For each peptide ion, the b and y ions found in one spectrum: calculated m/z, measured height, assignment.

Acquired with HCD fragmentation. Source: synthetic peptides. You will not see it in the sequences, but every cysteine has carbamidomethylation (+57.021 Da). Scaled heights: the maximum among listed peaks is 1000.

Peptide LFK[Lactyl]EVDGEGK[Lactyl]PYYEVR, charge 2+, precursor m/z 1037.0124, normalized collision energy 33
* 175.1190	273 <y1>
* 261.1598	77 <b2>
* 274.1874	395 <y2>
* 403.2299	120 <y3>
* 461.2758	427 <b3>
* 566.2933	125 <y4>
* 590.3184	123 <b4>
* 624.3113	31 <b10^2>
* 689.3868	22 <b5>
* 729.3566	48 <y5>
* 826.4094	1000 <y6>
* 1026.5255	96 <y7>
* 1083.5469	545 <y8>
* 1212.5895	120 <y9>
* 1269.6110	733 <y10>
* 1384.6379	562 <y11>
* 1483.7063	278 <y12>
* 1612.7489	226 <y13>
* 1812.8650	44 <y14>

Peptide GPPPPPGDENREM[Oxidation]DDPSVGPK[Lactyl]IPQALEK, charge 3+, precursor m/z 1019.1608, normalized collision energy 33
* 147.1128	147 <y1>
* 155.0815	1000 <b2>
* 252.1343	358 <b3>
* 349.1870	162 <b4>
* 460.2766	141 <y4>
* 685.3879	589 <y6>
* 1152.6624	212 <y10>
* 1435.8156	578 <y13>

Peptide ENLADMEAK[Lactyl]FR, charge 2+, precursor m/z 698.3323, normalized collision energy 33
* 175.1190	256 <y1>
* 244.0928	569 <b2>
* 322.1874	138 <y2>
* 357.1768	174 <b3>
* 428.2140	26 <b4>
* 522.3035	139 <y3>
* 593.3406	343 <y4>
* 722.3832	335 <y5>
* 853.4236	503 <y6>
* 968.4506	1000 <y7>
* 1039.4877	834 <y8>
* 1152.5718	231 <y9>

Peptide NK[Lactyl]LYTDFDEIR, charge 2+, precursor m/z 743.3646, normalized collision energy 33
* 175.1190	541 <y1>
* 288.2030	200 <y2>
* 315.1663	1000 <b2>
* 417.2456	152 <y3>
* 428.2504	298 <b3>
* 532.2725	27 <y4>
* 656.3088	25 <b10^2>
* 679.3409	271 <y5>
* 794.3679	130 <y6>
* 895.4156	413 <y7>
* 1058.4789	921 <y8>
* 1171.5630	941 <y9>

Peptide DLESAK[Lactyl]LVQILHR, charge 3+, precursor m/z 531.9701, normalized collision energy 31
* 156.5926	4 <y2^2>
* 175.1190	555 <y1>
* 213.1346	8 <y3^2>
* 229.1183	1000 <b2>
* 269.6766	21 <y4^2>
* 312.1779	682 <y2>
* 333.7059	13 <y5^2>
* 358.1609	145 <b3>
* 358.6767	4 <b6^2>
* 383.2401	69 <y6^2>
* 425.2619	546 <y3>
* 439.7822	110 <y7^2>
* 464.7529	7 <b8^2>
* 516.2300	25 <b5>
* 538.3460	483 <y4>
* 539.8402	295 <y8^2>
* 575.3588	170 <y9^2>
* 618.8748	549 <y10^2>
* 641.8663	7 <b11^2>
* 666.4045	932 <y5>
* 683.3961	612 <y11^2>
* 716.3461	32 <b6>
* 739.9381	10 <y12^2>
* 765.4730	927 <y6>
* 829.4302	45 <b7>
* 878.5571	787 <y7>
* 928.4986	1 <b8>
* 1078.6731	114 <y8>
* 1149.7102	29 <y9>
* 1169.6412	1 <b10>

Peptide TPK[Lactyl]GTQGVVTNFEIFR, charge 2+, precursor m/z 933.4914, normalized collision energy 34
* 175.1190	230 <y1>
* 199.1077	120 <b2>
* 322.1874	147 <y2>
* 399.2238	380 <b3>
* 435.2714	194 <y3>
* 456.2453	304 <b4>
* 521.2824	37 <b10^2>
* 557.2930	101 <b5>
* 564.3140	86 <y4>
* 685.3515	83 <b6>
* 711.3824	90 <y5>
* 742.3730	33 <b7>
* 825.4254	200 <y6>
* 841.4414	51 <b8>
* 882.9676	248 <y15^2>
* 926.4730	524 <y7>
* 940.5098	36 <b9>
* 1025.5415	657 <y8>
* 1124.6099	190 <y9>
* 1181.6313	899 <y10>
* 1309.6899	417 <y11>
* 1410.7375	288 <y12>
* 1467.7590	1000 <y13>
* 1667.8751	213 <y14>

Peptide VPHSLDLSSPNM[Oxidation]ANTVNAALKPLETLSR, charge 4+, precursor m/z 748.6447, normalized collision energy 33
* 175.1190	100 <y1>
* 197.1284	30 <b2>
* 334.1874	62 <b3>
* 375.2350	28 <y3>
* 408.2347	63 <y7^2>
* 421.2194	19 <b4>
* 472.2822	53 <y8^2>
* 476.2827	70 <y4>
* 534.3035	31 <b5>
* 564.3428	23 <y10^2>
* 599.8613	27 <y11^2>
* 605.3253	50 <y5>
* 647.8085	33 <b12^2>
* 649.3304	91 <b6>
* 653.6824	19 <y18^3>
* 656.8828	152 <y12^2>
* 686.0334	254 <y19^3>
* 706.4170	109 <y13^2>
* 715.0441	21 <y20^3>
* 740.3484	35 <b14^2>
* 756.9409	148 <y14^2>
* 762.4145	105 <b7>
* 813.9623	325 <y15^2>
* 815.4622	1000 <y7>
* 849.4809	281 <y16^2>
* 922.9986	80 <y17^2>
* 936.4785	200 <b9>
* 943.5571	221 <y8>
* 980.0200	92 <y18^2>
* 1028.5464	58 <y19^2>
* 1056.6411	151 <y9>
* 1127.6783	107 <y10>
* 1147.5742	59 <b11>
* 1198.7155	71 <y11>
* 1312.7583	161 <y12>
* 1411.8268	20 <y13>

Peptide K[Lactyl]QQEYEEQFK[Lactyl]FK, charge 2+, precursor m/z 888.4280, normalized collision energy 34
* 147.1128	192 <y1>
* 294.1812	365 <y2>
* 329.1819	1000 <b2>
* 457.2405	332 <b3>
* 494.2973	612 <y3>
* 586.2831	141 <b4>
* 641.3657	380 <y4>
* 749.3464	51 <b5>
* 769.4243	195 <y5>
* 878.3890	58 <b6>
* 898.4669	338 <y6>
* 1027.5095	318 <y7>
* 1190.5729	534 <y8>
* 1319.6154	385 <y9>
* 1447.6740	440 <y10>